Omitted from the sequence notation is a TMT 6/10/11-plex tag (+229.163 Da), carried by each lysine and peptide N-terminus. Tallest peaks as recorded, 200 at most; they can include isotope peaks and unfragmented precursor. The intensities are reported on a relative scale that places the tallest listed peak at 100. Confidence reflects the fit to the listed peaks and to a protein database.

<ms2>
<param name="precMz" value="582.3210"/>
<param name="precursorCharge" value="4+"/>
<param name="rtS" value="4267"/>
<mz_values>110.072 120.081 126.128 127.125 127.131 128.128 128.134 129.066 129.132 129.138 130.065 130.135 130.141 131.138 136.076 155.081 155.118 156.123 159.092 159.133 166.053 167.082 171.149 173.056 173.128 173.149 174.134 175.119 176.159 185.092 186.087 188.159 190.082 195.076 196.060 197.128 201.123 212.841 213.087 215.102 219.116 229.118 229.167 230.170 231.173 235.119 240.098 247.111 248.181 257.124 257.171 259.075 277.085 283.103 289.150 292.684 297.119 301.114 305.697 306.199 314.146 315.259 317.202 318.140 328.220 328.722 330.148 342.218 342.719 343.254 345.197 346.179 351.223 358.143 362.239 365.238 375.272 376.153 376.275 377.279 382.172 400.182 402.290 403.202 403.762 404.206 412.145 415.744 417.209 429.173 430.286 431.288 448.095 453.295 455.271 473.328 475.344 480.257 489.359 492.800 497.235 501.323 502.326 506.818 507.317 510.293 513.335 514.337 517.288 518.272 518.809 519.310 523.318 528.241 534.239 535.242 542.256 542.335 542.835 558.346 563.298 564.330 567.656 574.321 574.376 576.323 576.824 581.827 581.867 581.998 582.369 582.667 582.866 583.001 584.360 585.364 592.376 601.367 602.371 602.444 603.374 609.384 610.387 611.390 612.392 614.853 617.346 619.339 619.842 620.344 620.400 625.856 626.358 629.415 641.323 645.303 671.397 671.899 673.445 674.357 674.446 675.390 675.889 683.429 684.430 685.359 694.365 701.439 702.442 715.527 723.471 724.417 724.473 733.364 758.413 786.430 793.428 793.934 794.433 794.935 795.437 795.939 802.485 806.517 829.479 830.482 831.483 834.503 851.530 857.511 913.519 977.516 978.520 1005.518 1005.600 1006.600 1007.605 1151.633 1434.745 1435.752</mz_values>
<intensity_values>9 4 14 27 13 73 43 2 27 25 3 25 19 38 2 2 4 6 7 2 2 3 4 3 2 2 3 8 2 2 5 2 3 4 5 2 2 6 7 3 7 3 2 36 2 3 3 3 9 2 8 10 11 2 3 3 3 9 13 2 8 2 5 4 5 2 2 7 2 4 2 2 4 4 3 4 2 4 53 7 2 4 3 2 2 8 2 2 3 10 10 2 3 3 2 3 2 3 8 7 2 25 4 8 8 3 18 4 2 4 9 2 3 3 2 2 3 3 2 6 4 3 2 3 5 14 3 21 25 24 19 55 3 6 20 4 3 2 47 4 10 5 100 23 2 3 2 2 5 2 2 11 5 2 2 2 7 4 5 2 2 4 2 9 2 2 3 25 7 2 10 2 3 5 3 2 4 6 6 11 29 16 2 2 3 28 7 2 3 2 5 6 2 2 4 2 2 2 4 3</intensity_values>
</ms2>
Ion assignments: 110.072 (Imm-H), 126.128 (reporter), 127.125 (reporter), 127.131 (reporter), 128.128 (reporter), 128.134 (reporter), 129.132 (reporter), 129.138 (reporter), 130.135 (reporter), 130.141 (reporter), 131.138 (reporter), 173.056 (DG internal), 173.128 (TV-CO internal), 186.087 (GQ internal), 201.123 (TV internal), 215.102 (VD internal), 219.116 (M[Oxidation]V-CO internal), 229.118 (VE internal), 230.170 (tag ion), 231.173 (tag ion isotope), 235.119 (PH internal), 247.111 (M[Oxidation]V internal), 257.124 (QQ internal), 257.171 (y2++), 259.075 (EM[Oxidation]-H2O internal), 277.085 (EM[Oxidation] internal), 301.114 (DGQ internal), 305.697 (y3++), 306.199 (y3++ isotope), 314.146 (GQQ internal), 317.202 (b1), 346.179 (M[Oxidation]VV internal), 358.143 (VEM[Oxidation]-H2O internal), 362.239 (y4++), 376.153 (VEM[Oxidation] internal), 376.275 (y1), 377.279 (y1 isotope), 400.182 (VDGQ internal), 402.290 (a2), 429.173 (DGQQ internal), 430.286 (b2), 431.288 (b2 isotope), 473.328 (a3), 501.323 (b3), 502.326 (b3 isotope), 510.293 (y7-NH3++), 513.335 (y2), 514.337 (y2 isotope), 518.809 (y7++), 519.310 (y7++ isotope), 574.376 (a4), 576.323 (y8++), 576.824 (y8++ isotope), 584.360 (b4-H2O), 585.364 (b4-H2O isotope), 592.376 (y3-H2O), 602.371 (b4), 603.374 (b4 isotope), 610.387 (y3), 611.390 (y3 isotope), 612.392 (y3 2nd isotope), 617.346 (y9-NH3++), 625.856 (y9++), 626.358 (y9++ isotope), 673.445 (a5), 674.446 (a5 isotope), 675.390 (y10++), 675.889 (y10++ isotope), 683.429 (b5-H2O), 684.430 (b5-H2O isotope), 701.439 (b5), 702.442 (b5 isotope), 723.471 (y4), 724.473 (y4 isotope), 802.485 (a6), 830.482 (b6), 831.483 (b6 isotope), 834.503 (y5-NH3), 851.530 (y5), 913.519 (b7-CH4SO), 977.516 (b7), 978.520 (b7 isotope), 1151.633 (y8)
Candidate: SIATVEM[Oxidation]VVDGQQLPHK
Assignment confidence: confident, 99%
Also possible: nothing close
Mods: oxidation on M7
Molecular formula: C96[13C]8H174N24[15N]2O31S
Precursor mass error: -9.4 ppm
Share of listed intensity explained: 64%
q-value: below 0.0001
Organism: Equus caballus
Residues whose order the peaks leave open: G11-Q12

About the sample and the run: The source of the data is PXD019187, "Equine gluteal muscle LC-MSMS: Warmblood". Material from Equus caballus was analysed. Sample conditions: strain: Warmblood; material: gluteus medius muscle; mixed groups: myofibrillar myopathy and control horses in one TMT10 set; extract: RIPA buffer protein extract, tryptic peptides. Digestion of the proteins employed trypsin. Data were collected on Q Exactive HF.